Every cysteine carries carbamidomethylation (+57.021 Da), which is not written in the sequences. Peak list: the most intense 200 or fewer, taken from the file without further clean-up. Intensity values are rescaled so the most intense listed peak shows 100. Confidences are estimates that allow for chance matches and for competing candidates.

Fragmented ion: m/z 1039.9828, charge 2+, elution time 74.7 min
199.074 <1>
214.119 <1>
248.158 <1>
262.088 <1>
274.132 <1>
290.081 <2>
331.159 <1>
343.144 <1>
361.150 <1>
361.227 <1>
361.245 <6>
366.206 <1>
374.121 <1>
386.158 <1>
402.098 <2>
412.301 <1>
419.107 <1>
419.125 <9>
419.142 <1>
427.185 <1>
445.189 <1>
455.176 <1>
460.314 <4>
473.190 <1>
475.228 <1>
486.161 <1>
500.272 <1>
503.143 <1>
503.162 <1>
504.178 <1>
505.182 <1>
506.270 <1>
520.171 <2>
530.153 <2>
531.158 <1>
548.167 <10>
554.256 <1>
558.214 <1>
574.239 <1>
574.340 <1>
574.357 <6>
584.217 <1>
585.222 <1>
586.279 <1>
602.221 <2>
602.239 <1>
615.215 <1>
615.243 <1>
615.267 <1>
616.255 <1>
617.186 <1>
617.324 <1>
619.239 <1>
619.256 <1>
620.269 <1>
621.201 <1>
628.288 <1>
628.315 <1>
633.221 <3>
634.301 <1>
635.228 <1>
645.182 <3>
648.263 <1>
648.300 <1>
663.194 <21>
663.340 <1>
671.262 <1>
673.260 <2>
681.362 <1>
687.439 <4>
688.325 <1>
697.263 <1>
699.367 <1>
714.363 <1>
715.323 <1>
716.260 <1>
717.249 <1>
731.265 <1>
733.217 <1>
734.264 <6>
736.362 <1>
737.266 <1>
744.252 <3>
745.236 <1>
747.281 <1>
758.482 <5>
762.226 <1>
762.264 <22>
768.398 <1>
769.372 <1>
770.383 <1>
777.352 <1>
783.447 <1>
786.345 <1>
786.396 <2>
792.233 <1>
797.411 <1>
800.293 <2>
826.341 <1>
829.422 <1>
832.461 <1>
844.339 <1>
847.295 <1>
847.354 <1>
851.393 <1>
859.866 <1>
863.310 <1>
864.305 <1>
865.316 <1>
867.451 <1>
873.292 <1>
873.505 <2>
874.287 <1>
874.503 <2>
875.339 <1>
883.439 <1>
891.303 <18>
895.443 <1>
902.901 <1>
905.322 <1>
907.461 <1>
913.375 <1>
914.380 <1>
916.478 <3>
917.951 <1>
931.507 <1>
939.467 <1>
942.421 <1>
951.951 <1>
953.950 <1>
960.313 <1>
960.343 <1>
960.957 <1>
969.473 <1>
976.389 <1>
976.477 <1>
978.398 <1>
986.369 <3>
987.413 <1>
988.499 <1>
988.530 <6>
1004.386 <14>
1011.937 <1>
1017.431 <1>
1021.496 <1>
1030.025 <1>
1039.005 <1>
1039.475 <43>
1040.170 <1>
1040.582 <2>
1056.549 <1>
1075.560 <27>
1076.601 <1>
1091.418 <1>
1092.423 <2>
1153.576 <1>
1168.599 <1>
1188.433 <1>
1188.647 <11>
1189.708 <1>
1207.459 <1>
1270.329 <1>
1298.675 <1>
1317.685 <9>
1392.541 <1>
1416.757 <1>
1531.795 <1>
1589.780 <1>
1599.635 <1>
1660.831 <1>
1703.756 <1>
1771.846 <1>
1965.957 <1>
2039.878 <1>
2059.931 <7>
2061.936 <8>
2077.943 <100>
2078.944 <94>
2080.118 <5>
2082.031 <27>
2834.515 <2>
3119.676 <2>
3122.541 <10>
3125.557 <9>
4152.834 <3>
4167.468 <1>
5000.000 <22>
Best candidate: CEEEDVEISDDALNVLTK (almost certain)
Calculated monoisotopic mass: 2077.9361 Da
Intensity explained: 47%
Bond coverage: 15 of 17
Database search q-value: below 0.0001
Precursor neutral mass: 2077.951 Da
What each peak is: {"214.12": "int NV", "248.16": "y(2)", "262.09": "a(2)", "290.08": "b(2)", "361.25": "y(3)", "374.12": "int EED", "419.13": "b(3)", "460.31": "y(4)", "473.19": "int EEDV", "503.16": "int EEED", "520.17": "a(4)", "530.15": "b(4)-H2O", "531.16": "b(4)-H2O isotope", "548.17": "b(4)", "574.36": "y(5)", "645.18": "b(5)-H2O", "663.19": "b(5)", "687.44": "y(6)", "734.26": "a(6)", "744.25": "b(6)-H2O", "758.48": "y(7)", "762.26": "b(6)", "863.31": "a(7)", "864.31": "a(7) isotope", "873.29": "b(7)-H2O", "873.51": "y(8)", "874.50": "y(8) isotope", "891.30": "b(7)", "895.44": "y(16)++", "976.39": "a(8)", "986.37": "b(8)-H2O", "988.53": "y(9)", "1004.39": "b(8)", "1075.56": "y(10)", "1091.42": "b(9)", "1188.43": "b(10)-H2O", "1188.65": "y(11)", "1317.69": "y(12)", "1416.76": "y(13)", "1531.80": "y(14)", "1660.83": "y(15)", "1771.85": "y(16)-H2O", "2078.94": "precursor"}

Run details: Source organism: Adineta vaga. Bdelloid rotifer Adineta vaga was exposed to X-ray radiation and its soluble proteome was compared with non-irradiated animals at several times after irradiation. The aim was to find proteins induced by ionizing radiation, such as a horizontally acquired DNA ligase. The peptides come from proteins digested with trypsin. The data come from timsTOF Pro.